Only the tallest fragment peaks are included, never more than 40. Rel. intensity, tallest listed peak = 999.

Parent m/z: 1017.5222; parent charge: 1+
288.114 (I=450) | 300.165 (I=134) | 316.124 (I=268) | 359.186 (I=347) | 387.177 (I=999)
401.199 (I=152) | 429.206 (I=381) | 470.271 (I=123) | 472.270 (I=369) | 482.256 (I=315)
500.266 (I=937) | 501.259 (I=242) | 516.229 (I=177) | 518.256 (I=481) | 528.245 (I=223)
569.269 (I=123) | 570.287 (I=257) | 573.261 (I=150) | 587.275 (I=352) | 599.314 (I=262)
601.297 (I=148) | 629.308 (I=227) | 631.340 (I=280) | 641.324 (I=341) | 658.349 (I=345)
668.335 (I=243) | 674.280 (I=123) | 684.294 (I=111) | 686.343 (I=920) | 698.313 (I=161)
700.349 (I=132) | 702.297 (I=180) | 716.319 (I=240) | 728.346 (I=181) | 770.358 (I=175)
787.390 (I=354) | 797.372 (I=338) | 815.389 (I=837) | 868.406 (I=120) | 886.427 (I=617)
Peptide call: SEAVLWEAL
Probability: 99%
Modifications: none | Elemental formula: C47H72N10O15 | Monoisotopic mass: 1016.5179 Da | Mass error: -2.9 ppm | Share of listed intensity explained: 69% | Cleavages seen: 6 of 8 | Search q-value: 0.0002 | Stretches of unproven order: S1-A3
Annotated peaks: y4+ 518.256; y5+ 631.340; b3+ 288.114; b4+ 387.177; b5+ 500.266; b6+ 686.343; b7+ 815.389; b8+ 886.427; b5-H2O+ 482.256; b6-H2O+ 668.335; b7-H2O+ 797.372; b8-H2O+ 868.406; a4+ 359.186; a5+ 472.270; a6+ 658.349; a7+ 787.390; internal-LW 300.165; internal-WE 316.124; internal-LWE 429.206; internal-AVLW 470.271

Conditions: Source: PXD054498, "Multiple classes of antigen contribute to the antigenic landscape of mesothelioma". The origin of the sample is Homo sapiens. Experimental condition: material: pleural effusion cells; clinical group: epithelioid malignant pleural mesothelioma; extract: HLA class I peptides (W6/32 immunoprecipitation). There was no protease digestion in this experiment. Spectra were acquired on Bruker Daltonics timsTOF series.